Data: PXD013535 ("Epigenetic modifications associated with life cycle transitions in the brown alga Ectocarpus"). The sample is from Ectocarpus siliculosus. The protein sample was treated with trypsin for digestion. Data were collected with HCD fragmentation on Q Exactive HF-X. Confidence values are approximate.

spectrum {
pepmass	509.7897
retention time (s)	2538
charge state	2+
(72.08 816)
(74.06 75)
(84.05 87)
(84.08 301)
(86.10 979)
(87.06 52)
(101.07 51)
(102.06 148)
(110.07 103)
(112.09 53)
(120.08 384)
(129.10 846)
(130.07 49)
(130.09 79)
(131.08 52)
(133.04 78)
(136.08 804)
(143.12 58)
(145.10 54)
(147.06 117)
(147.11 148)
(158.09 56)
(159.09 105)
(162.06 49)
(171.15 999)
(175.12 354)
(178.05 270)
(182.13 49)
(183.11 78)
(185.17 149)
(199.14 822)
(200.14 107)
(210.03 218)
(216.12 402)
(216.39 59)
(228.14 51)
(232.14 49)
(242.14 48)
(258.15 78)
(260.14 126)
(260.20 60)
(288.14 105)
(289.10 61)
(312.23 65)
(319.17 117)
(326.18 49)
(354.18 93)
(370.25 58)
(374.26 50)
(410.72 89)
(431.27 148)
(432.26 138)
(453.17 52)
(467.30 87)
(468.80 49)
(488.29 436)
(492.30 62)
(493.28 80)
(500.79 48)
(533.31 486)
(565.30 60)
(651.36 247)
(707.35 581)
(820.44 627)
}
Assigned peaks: y1 (175.12) | y2 (232.14) | y3 (319.17) | y4 (432.26) | y5 (533.31) | y6 (707.35) | y6++ (354.18) | y7 (820.44) | y7++ (410.72) | b2 (199.14) | b3 (312.23) | y1-NH3 (158.09) | y5-H2O++ (258.15) | a2 (171.15) | LC(pam)-CO internal (260.14) | LC(pam) internal (288.14) | Imm-V (72.08) | Imm-T (74.06) | Imm-L/I (86.10) | Imm-R-NH3 (112.09)
Peptide: VVLC(pam)TISGR [highly likely]
PTMs: propionamide on C4; Elemental formula: C43H79N13O13S; Monoisotopic mass: 1017.5641 Da; Precursor error: +0.7 ppm; Share of listed intensity explained: 51%; Cleavages seen: 7 of 8; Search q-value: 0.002; Protein: Translation initiation factor IF-1, chloroplastic (Esi_0094_0058, D7G916); Residues: 89-97; Organism: Ectocarpus siliculosus